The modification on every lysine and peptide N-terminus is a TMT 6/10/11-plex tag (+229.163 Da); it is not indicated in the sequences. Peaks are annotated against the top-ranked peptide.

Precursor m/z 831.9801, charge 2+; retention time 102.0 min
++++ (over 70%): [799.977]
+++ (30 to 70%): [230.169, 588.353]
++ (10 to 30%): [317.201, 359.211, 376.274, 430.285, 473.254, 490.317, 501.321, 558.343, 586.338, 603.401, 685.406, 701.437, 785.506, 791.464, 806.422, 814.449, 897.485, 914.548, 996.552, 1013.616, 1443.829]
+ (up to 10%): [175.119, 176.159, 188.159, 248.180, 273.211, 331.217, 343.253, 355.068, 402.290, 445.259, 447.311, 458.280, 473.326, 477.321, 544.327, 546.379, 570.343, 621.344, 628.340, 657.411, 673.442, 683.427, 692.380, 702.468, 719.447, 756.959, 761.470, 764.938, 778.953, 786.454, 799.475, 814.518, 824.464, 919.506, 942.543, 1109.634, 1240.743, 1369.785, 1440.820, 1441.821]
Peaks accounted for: 376.27 [y1 +K] | 490.32 [y2 +N] | 603.40 [y3 +L] | 702.47 [y4 +V] | 359.21 [b1 +E] | 473.25 [b2 +N] | 586.34 [b3 +I] | 685.41 [b4 +V] | 814.45 [b5 +E] | 785.51 [y5-CH4SO] | 914.55 [y6-CH4SO] | 1013.62 [y7-CH4SO] | 1240.74 [y9-CH4SO] | 897.49 [b6-CH4SO] | 996.55 [b7-CH4SO] | 1109.63 [b8-CH4SO] | 331.22 [a1] | 445.26 [a2] | 558.34 [a3] | 657.41 [a4] | 786.45 [a5] | 799.98 [prec-CH4SO(2+)] | 230.17 [whole tag]
Interpretation: ENIVEM[Oxidation]VLNK (prob. 0.99)
PTMs: oxidation on M6
Formula: C67[13C]8H129N15[15N]2O22S
Calculated mass: 1661.9428 Da
Error: +1.7 ppm
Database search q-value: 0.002
Protein: Odorant binding protein 19b (Obp19b, E2DB84)
Position in protein: 62-71
Species: Drosophila melanogaster
Residues whose order the peaks leave open: none
Likely also present: DLYANIVM[Oxidation]SGGTTMYPGIADR (3+), giving 175.12 [y1] | 458.28 [b2] | 621.34 [b3] | 628.34 [y6] | 692.38 [b4] | 806.42 [b5] | 919.51 [b6]

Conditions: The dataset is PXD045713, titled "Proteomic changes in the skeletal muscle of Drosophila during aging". The analysed material came from Drosophila melanogaster. Experimental condition: run type: fraction series; strain: w1118; material: thorax (skeletal muscle), male; mixed conditions: age 1 week and 8 weeks; fraction: 3. Proteolytic enzyme: trypsin. Fragmentation by HCD; spectra measured on Orbitrap Fusion.